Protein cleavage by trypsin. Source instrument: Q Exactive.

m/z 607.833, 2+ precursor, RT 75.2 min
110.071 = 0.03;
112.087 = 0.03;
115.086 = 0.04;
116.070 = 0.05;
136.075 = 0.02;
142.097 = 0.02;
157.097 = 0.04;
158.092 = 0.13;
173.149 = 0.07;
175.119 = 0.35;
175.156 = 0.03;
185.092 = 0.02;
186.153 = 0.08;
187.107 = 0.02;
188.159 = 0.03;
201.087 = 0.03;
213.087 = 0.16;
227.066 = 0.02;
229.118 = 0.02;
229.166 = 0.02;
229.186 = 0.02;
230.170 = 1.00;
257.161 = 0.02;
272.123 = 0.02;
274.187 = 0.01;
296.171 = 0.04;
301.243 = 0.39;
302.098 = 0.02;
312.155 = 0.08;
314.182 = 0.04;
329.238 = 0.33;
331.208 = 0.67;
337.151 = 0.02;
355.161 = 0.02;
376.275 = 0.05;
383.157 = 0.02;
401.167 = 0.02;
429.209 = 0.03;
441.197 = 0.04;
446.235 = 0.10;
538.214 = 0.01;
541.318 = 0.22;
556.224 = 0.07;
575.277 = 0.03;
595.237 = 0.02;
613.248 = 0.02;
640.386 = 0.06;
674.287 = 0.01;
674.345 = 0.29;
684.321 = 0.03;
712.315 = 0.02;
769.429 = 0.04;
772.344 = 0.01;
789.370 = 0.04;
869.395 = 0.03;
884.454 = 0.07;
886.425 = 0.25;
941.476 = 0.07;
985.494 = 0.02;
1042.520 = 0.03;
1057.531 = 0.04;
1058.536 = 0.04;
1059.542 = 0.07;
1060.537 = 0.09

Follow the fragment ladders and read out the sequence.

Neutral precursor mass: 1213.651 Da, from m/z 607.833 at charge 2+.

y-ion ladder, read starting at the C-terminus, from H2O plus a proton (19.018):
y1 175.119: +156.101 = R
y2 274.187: +99.068 = V
y3 331.208: +57.021 = G
y4 446.235: +115.027 = D
y5 575.277: +129.042 = a gap consistent with E
y6 674.345: +99.068 = V
y7 789.370: +115.025 = D
y8 886.425: +97.055 = P
From the final y ion to the whole peptide (MH+): 328.23 = V with the terminal +229.16

With a proton (1.007) as the starting point, the b ladder from the N-terminus reads:
b1 329.238: +328.231 = V with the terminal +229.16
b3 541.318: +212.080 = a gap that may be D + P (this step gives no order)
b4 640.386: +99.068 = V
b5 769.429: +129.043 = a gap consistent with E
b6 884.454: +115.025 = D
b7 941.476: +57.022 = G
Gap from the last b ion to MH+ - H2O: 255.17 = a gap that may be R + V (this step gives no order)

Together the steps give (tmt)-VPDV[gap 129.043]DGVR, with each open stretch written as its mass.

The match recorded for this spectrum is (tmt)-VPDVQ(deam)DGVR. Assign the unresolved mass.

Q(deam) weighs 129.043, for the gap of 129.043.
Calculated mass 1213.651 Da; observed 1213.651 Da.

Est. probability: 99%
Peak assignments: imm R-NH3 (112.087); int. GV (157.097); y1-NH3 (158.092); y1 (175.119); int. PD-CO (185.092); int. PD (213.087); int. VQ(deam) (229.118); cleaved tag (230.170); y2-NH3 (257.161); int. DGV (272.123); y2 (274.187); a1 (301.243); int. Q(deam)DG (302.098); int. PDV (312.155); y3-NH3 (314.182); b1 (329.238); y3 (331.208); int. VQ(deam)DG (401.167); y4-NH3 (429.209); int. PDVQ(deam) (441.197); y4 (446.235); b3 (541.318); int. PDVQ(deam)D (556.224); y5 (575.277); int. PDVQ(deam)DG (613.248); b4 (640.386); y6 (674.345); b5 (769.429); y7-NH3 (772.344); y7 (789.370); y8-NH3 (869.395); b6 (884.454); y8 (886.425); b7 (941.476)